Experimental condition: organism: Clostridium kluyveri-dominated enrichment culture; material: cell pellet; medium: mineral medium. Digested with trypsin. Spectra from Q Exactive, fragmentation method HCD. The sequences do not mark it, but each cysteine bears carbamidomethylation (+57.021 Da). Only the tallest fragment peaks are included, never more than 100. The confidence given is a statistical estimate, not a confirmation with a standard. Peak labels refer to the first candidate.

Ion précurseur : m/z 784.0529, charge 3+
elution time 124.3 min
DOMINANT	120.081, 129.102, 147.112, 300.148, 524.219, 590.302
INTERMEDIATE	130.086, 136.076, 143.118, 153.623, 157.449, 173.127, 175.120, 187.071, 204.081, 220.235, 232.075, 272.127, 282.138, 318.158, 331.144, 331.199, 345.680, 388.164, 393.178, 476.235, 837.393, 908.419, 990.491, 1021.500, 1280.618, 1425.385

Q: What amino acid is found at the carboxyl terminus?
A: The residue is lysine (K).

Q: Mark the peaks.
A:
129.102 → y1-H2O
147.112 → y1
524.219 → y4
232.075 → b2
331.144 → b3
204.081 → a2
908.419 → y8
1280.618 → y12
130.086 → y1-NH3
1021.500 → y9
388.164 → b4
393.178 → y3

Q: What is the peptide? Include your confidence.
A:
1) CAVGIQDNLVTTGIAEALMMDK (99%)

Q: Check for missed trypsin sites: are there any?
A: None present.